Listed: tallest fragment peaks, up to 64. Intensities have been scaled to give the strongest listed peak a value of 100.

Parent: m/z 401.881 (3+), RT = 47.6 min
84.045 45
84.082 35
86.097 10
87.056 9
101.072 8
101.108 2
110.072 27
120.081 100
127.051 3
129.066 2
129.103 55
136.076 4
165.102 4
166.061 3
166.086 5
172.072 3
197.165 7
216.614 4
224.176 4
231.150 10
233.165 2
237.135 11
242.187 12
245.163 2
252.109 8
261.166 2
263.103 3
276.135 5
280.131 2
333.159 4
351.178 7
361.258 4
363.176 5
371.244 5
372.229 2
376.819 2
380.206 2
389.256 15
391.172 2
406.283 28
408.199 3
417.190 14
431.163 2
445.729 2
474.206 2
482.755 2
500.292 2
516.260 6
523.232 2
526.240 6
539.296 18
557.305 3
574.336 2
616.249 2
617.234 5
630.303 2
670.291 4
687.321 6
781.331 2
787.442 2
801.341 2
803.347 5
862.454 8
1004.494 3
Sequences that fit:
  KIFQGNVHNF (confidence 99%)
Mods: none; Molecular formula: C56H82N16O14; Bonds covered: 8 of 9; Protein: U5 small nuclear ribonucleoprotein 40 kDa protein (SNRNP40, Q96DI7); Location: 275-284; Measured neutral mass: 1202.621 Da
Interpreted peaks: 120.08: immonium F; 84.05: immonium Q-NH3; 84.08: immonium K-NH3; 110.07: immonium H; 389.26: b3; 417.19: y3; 242.19: b2; 237.14: VH internal; 86.10: immonium L/I; 87.06: immonium N; 101.07: immonium Q; 252.11: HN internal; 351.18: NVH internal; 687.32: y6; 516.26: y4; 166.09: y1; 371.24: b3-H2O; 276.14: FQ internal; 361.26: a3; 670.29: y6-NH3; 224.18: b2-H2O; 333.16: FQG internal; 557.31: b5-NH3; 263.10: y2-NH3; 172.07: GN internal; 408.20: y7^2; 574.34: b5; 101.11: a1; 787.44: b7; 630.30: y5; 372.23: b3-NH3; 500.29: b4-NH3; 280.13: y2

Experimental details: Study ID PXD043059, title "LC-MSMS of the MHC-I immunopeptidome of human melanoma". Sample organism: Homo sapiens. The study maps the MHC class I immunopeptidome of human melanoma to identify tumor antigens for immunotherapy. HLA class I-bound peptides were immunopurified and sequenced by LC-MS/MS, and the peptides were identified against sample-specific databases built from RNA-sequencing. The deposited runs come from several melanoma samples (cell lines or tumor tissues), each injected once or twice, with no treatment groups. Recorded for this sample: extract: MHC class I immunoprecipitated peptides. Digestion: none; peptides measured without protease treatment. Instrument = orbitrap.